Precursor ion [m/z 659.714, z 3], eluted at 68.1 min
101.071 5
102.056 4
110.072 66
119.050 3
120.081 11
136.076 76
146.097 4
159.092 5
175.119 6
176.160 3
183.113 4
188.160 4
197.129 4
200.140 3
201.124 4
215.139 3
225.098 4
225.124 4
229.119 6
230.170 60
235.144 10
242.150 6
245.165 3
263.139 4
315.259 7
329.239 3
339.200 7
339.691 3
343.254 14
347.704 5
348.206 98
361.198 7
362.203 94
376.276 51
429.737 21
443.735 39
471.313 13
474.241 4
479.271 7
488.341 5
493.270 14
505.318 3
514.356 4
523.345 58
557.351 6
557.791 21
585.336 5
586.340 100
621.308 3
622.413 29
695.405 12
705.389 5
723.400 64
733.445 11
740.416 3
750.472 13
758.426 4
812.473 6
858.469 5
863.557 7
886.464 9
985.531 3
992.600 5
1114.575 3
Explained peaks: {"y1": 376.276, "y2": 523.345, "y3": 622.413, "y4": 750.472, "y5": 863.557, "y6": 992.600, "b1": 343.254, "b2": 471.313, "b3": 586.340, "b4": 723.400, "b4++": 362.203, "b5": 886.464, "b5++": 443.735, "b6": 985.531, "b6++": 493.270, "b7": 1114.575, "b7++": 557.791, "y4-NH3": 733.445, "b4-H2O": 705.389, "a1": 315.259, "a4": 695.405, "a5": 858.469, "int VE-CO": 201.124, "int VE": 229.119, "int YV-CO": 235.144, "int LQ": 242.150, "int YV": 263.139, "imm Q": 101.071, "imm E": 102.056, "imm H": 110.072, "imm F": 120.081, "imm Y": 136.076, "tag ion": 230.170}
Proposed peptides: {"[TMT6plex]-LQDHYVELQVFK[TMT6plex]": "99%"}
PTMs: a TMT 6/10/11-plex tag on the N-terminus and a TMT 6/10/11-plex tag on K12
Chemical formula: C87[13C]8H147N19[15N]2O24
Calculated mass: 1976.1137 Da
Explained intensity: 77%
Order taken from the database: none

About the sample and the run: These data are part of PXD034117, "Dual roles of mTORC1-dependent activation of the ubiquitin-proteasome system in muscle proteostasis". Source species: Mus musculus. Sample details: material: skeletal muscle. Digestion protease: trypsin. The mass spectrometer was Q Exactive HF.